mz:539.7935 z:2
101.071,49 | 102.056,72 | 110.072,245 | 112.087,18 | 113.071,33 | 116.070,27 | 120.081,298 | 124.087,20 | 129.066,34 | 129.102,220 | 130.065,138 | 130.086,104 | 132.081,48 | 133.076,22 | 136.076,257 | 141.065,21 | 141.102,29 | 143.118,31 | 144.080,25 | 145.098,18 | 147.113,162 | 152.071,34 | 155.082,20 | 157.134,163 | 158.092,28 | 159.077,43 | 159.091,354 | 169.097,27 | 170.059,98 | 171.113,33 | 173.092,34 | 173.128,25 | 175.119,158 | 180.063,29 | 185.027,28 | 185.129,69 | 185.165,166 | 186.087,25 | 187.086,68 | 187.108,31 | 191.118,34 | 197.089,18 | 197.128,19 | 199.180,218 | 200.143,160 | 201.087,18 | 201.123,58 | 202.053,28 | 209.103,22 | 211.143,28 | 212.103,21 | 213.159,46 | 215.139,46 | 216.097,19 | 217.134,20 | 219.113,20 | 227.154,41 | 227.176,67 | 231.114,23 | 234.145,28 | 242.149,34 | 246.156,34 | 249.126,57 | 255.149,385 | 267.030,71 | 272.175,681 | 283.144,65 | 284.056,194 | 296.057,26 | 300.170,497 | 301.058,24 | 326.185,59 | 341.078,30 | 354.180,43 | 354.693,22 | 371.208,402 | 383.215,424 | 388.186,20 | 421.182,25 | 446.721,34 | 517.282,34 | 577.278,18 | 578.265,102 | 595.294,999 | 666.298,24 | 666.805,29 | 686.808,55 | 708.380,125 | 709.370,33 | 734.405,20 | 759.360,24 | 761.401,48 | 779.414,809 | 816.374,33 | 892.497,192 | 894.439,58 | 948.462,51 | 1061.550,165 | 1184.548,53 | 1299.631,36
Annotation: 175.12 [y(1)] | 246.16 [y(2)] | 383.22 [y(3)] | 595.29 [y(5)] | 708.38 [y(6)] | 354.69 [y(6)^2] | 779.41 [y(7)] | 892.50 [y(8)] | 300.17 [b(2)] | 371.21 [b(3)] | 158.09 [y(1)-NH3] | 577.28 [y(5)-H2O] | 578.27 [y(5)-NH3] | 761.40 [y(7)-H2O] | 272.18 [a(2)] | 157.13 [int(LA-CO)] | 185.13 [int(LA)] | 209.10 [int(HA)] | 211.14 [int(IP)] | 421.18 [int(PDHA)] | 110.07 [imm. H] | 112.09 [imm. R-NH3] | 159.09 [imm. W]
Best candidate: WLAIPDHAR
Reliability: firm
Modified residues: none
Molecular formula: C50H75N15O12
Theoretical neutral mass: 1077.5720 Da
Precursor mass error: +0.4 ppm
Share of listed intensity explained: 53%
Bonds covered: 7 of 8
Species: Danio rerio

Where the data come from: Origin (species): Danio rerio. Recorded for this sample: material: larval heads. Digestion: trypsin. Which instrument? Q Exactive. Charge deconvolution was applied to those fragments whose charge was readable.